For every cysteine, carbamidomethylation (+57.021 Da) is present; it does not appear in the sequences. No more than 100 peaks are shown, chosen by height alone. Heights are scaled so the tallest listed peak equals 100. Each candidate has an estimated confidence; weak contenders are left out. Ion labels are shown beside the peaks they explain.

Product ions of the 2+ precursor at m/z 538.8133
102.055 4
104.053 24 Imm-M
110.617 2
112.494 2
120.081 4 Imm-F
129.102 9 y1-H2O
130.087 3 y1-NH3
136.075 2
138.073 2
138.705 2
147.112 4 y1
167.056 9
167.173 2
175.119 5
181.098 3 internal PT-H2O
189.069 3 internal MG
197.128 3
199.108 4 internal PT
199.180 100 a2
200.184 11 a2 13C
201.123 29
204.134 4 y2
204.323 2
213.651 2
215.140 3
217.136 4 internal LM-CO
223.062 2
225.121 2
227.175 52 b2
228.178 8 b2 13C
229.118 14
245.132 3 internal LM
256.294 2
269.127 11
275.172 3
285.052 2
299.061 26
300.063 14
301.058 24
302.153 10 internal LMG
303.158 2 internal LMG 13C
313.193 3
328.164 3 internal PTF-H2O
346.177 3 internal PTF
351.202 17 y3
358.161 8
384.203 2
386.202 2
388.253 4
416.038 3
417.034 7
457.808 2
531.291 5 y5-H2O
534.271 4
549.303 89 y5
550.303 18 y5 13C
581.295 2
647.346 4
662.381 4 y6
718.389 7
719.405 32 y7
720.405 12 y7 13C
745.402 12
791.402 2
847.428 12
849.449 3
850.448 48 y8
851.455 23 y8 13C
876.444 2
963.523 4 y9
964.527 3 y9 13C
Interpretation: LLMGIPTFGK
P(correct): 99%
Modifications: none
Elemental formula: C51H85N11O12S
Calculated monoisotopic mass: 1075.6100 Da
Error: +1.9 ppm
Intensity explained: 67%
Backbone bonds with an ion: 8 of 9
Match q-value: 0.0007
Precursor neutral mass: 1075.612 Da
Likely also present: DLEALMLDR [z=2] - y1 (175.119), b2 (229.118), b3 (358.161), y4 (534.271), y6 (718.389), y7 (847.428)

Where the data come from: Source organism: Mus musculus. Recorded for this sample: material: cerebrospinal fluid; time: adult. The digesting enzyme was trypsin. The instrument was Q Exactive, and the fragmentation method was HCD.